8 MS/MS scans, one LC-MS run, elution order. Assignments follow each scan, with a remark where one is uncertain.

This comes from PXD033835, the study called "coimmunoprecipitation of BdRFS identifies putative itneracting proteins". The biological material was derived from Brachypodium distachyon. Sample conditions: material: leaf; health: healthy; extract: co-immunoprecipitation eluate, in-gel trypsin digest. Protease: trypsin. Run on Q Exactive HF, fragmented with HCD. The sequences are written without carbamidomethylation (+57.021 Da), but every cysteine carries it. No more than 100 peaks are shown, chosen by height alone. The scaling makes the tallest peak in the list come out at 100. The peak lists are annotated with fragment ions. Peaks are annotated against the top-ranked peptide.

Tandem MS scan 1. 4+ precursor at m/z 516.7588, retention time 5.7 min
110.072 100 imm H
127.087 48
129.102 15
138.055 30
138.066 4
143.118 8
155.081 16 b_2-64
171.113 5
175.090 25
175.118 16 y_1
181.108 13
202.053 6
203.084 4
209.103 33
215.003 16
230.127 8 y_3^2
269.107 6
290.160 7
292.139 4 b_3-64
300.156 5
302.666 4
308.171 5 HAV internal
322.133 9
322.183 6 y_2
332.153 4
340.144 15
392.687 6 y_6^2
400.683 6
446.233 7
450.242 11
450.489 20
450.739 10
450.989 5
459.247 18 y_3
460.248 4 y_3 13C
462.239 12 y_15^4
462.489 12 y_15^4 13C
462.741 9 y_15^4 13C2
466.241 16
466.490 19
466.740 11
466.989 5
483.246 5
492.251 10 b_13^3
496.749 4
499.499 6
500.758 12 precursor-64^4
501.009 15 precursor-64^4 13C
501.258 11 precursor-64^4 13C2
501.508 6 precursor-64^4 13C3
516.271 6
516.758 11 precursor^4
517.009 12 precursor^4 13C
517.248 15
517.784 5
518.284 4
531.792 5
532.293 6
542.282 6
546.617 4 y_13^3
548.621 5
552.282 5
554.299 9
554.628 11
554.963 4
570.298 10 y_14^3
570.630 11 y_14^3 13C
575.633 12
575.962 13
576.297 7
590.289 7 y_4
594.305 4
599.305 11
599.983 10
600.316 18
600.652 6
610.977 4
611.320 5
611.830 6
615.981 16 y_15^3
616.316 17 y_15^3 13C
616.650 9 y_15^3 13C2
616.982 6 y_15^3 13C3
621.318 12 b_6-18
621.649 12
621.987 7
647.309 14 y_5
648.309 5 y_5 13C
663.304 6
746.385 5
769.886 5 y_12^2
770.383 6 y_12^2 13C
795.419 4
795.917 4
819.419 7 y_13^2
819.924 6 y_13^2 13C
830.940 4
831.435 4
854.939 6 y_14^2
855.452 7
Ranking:
* AM[+15.9949]HAVIDRQKNHGMHFR (70%)
* AMHAVIDRQKNHGM[+15.9949]HFR (25%)
Too few site-determining ions to place the modification firmly.

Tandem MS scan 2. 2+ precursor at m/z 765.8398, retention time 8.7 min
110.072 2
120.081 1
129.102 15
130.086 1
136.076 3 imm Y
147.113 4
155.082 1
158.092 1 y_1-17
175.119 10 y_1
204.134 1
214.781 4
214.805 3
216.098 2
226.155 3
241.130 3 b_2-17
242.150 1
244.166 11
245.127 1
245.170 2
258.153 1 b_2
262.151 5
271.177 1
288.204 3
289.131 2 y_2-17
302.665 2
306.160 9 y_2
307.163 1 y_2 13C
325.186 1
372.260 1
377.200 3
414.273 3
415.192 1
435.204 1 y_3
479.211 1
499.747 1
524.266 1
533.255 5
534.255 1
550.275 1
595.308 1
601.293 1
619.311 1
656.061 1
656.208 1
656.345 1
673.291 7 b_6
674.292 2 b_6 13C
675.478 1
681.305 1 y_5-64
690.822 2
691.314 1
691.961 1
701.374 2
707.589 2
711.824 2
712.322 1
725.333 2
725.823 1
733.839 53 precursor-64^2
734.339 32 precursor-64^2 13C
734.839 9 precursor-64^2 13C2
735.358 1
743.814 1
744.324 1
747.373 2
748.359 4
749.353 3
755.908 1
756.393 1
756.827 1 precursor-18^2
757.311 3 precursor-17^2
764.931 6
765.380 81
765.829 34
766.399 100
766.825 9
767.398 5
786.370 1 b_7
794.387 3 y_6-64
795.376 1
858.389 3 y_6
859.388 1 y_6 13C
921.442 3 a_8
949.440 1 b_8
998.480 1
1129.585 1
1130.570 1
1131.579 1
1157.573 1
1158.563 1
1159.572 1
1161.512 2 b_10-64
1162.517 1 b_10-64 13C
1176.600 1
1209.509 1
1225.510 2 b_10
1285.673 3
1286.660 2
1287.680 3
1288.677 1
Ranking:
* TREGNDLYM[+15.9949]EMR (99%)
Chemical formula: C61H99N19O23S2; Precursor error: +3.1 ppm; Share of listed intensity explained: 30%

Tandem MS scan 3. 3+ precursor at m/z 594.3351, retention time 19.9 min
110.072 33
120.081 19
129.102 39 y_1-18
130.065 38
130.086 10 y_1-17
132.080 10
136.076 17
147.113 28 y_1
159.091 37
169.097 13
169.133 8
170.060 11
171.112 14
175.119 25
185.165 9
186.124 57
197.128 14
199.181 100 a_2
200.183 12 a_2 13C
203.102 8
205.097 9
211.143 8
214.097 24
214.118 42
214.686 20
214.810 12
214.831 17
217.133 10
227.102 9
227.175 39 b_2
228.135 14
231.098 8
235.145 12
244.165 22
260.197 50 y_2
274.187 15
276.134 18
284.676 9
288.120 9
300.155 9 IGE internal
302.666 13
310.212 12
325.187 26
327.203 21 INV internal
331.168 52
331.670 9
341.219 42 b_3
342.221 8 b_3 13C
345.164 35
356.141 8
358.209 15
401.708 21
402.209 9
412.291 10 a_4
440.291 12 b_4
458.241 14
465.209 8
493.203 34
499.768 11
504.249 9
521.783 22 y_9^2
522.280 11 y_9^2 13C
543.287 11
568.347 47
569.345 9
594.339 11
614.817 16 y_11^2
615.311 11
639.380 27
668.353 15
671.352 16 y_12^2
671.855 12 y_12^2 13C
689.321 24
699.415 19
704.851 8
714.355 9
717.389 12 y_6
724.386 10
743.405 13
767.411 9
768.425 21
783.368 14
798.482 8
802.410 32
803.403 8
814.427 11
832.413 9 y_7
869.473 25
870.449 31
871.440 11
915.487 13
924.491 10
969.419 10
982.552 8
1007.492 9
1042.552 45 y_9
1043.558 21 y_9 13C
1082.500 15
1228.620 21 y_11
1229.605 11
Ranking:
* IINVIGEPIDERGDIK (99%)
Chemical formula: C78H133N21O26; Precursor error: +5.8 ppm; Share of listed intensity explained: 30%

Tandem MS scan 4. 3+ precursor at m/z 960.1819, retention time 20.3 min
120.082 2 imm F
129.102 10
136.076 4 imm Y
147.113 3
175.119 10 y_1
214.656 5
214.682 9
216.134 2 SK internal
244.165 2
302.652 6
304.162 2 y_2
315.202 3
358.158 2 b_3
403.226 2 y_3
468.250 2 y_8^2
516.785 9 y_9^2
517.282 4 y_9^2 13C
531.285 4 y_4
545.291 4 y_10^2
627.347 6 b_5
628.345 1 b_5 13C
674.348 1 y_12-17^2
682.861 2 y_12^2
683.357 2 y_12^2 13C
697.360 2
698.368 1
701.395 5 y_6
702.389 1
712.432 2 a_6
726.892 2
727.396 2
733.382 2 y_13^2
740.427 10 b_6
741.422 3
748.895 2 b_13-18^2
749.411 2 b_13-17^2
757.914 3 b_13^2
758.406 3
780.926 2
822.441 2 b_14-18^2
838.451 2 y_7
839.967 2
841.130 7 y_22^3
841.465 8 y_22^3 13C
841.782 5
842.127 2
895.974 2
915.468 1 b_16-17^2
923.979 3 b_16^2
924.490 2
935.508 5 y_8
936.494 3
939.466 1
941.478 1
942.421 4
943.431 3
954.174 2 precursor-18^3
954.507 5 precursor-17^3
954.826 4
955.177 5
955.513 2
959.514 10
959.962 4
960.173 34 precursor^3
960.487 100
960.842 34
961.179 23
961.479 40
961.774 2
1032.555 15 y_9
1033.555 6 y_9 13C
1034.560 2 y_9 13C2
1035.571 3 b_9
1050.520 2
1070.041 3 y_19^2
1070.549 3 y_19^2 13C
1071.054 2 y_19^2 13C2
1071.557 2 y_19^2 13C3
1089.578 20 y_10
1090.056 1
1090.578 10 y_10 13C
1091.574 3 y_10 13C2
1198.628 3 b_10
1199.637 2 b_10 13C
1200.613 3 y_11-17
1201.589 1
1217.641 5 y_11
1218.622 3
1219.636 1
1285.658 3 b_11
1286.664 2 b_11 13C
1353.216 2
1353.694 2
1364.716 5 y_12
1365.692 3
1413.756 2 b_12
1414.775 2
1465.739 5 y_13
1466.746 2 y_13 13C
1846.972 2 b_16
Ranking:
* LEDLRIPPTYSKTFQGPPHGIQVER (99%)
Chemical formula: C130H204N36O38; Precursor error: +3.5 ppm; Share of listed intensity explained: 44%

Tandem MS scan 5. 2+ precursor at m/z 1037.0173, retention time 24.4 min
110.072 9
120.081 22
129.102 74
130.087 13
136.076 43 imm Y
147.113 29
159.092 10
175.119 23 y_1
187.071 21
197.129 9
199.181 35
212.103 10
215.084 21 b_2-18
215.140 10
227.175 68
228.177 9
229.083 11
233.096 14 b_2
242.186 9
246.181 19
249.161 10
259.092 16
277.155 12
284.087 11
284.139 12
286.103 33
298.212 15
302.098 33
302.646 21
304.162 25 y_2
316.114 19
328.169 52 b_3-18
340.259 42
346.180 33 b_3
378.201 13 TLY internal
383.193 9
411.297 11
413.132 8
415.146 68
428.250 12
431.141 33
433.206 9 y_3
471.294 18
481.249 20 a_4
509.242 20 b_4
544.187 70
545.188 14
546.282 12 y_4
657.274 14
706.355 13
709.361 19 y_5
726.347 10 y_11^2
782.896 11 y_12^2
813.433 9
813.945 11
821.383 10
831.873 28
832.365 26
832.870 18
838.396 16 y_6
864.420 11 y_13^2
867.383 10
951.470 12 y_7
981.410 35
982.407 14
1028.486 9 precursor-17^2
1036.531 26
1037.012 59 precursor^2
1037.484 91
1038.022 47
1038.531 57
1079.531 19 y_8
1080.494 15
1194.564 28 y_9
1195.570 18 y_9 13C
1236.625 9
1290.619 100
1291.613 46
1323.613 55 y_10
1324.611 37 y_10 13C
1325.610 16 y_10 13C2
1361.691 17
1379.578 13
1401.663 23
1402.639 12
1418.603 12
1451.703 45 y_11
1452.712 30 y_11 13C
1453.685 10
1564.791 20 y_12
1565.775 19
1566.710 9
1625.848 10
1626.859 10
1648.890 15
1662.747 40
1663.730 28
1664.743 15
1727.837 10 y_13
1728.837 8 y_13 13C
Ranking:
* MTLYLKEDQLEYLEER (99%)
Chemical formula: C92H145N21O31S; Precursor error: +3.1 ppm; Share of listed intensity explained: 31%

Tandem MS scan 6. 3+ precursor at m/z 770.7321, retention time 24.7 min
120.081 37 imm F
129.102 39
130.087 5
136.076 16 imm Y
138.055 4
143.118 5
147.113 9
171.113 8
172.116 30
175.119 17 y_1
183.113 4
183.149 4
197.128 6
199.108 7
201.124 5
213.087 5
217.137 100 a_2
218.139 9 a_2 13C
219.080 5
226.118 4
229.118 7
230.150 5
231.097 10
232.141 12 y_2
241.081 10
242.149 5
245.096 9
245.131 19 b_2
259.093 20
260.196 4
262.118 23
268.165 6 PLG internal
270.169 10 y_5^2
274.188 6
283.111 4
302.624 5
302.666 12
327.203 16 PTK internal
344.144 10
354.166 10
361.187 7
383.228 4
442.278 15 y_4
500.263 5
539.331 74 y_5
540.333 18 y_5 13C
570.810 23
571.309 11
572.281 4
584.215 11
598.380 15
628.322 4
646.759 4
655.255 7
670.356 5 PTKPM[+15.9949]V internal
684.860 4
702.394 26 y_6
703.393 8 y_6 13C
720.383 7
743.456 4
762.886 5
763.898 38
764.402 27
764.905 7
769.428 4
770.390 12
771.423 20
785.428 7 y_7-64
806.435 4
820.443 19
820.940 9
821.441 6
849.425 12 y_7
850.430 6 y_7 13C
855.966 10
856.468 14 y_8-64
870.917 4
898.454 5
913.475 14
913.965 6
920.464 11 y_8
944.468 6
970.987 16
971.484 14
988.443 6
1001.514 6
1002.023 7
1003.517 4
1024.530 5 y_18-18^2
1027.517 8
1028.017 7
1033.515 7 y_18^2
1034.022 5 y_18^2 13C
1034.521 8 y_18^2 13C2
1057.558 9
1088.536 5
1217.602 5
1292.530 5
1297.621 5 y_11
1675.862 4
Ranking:
* MIPTKPM[+15.9949]VVETFAM[+15.9949]YPPLGR (99%)
Chemical formula: C105H168N24O28S3; Precursor error: +5.3 ppm; Share of listed intensity explained: 41%

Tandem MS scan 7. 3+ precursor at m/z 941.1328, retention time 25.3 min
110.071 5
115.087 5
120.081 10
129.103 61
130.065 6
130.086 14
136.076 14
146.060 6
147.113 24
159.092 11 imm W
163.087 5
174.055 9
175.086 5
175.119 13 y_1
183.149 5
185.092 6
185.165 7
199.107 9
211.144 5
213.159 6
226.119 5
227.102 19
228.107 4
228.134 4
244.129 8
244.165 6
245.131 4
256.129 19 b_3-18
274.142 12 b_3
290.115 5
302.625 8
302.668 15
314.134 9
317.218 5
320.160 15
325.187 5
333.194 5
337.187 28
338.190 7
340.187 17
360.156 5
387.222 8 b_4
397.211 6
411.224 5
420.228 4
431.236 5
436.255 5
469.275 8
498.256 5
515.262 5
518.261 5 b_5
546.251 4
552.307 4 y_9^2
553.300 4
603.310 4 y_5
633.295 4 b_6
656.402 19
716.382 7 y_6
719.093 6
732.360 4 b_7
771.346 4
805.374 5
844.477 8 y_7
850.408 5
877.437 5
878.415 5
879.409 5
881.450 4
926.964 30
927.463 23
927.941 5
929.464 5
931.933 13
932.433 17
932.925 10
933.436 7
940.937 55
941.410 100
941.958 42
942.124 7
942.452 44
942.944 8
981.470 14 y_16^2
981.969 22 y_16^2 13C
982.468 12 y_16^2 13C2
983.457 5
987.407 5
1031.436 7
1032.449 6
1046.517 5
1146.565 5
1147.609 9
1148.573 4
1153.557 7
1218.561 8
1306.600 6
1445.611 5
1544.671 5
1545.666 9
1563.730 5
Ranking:
* SSVLMDVKPWDDETDMKKLEEAVR (99%)
Chemical formula: C121H197N31O42S2; Precursor error: +3.3 ppm; Share of listed intensity explained: 14%

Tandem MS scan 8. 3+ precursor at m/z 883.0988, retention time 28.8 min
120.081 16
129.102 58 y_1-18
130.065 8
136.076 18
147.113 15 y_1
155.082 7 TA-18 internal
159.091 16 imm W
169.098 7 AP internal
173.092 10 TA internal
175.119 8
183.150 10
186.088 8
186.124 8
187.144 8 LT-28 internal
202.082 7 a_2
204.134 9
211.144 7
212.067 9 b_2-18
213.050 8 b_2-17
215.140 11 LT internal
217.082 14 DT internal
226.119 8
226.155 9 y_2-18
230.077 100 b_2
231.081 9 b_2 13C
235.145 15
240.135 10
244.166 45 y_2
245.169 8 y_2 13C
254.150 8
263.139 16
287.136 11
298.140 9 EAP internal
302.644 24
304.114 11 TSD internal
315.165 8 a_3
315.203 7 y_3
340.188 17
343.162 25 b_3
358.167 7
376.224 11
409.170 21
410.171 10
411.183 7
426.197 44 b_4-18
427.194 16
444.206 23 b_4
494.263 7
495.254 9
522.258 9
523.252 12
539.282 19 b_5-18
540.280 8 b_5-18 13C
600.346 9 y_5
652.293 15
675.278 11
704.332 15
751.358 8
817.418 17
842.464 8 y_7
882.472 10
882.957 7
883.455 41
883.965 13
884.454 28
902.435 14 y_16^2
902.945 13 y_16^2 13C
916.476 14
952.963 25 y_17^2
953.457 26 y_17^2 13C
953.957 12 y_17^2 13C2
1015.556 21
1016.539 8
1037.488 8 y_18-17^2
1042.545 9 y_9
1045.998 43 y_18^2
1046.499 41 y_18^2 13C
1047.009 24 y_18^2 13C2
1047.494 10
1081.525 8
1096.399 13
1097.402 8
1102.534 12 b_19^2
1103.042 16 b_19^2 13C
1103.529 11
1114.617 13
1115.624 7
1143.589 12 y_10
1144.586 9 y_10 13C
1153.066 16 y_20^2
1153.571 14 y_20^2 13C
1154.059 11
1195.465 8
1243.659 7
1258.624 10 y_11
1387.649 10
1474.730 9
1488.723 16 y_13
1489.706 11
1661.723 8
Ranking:
* DNLTLWTSDITEDTAEEIREAPK (99%)
Chemical formula: C113H179N29O44; Precursor error: +3.2 ppm; Share of listed intensity explained: 56%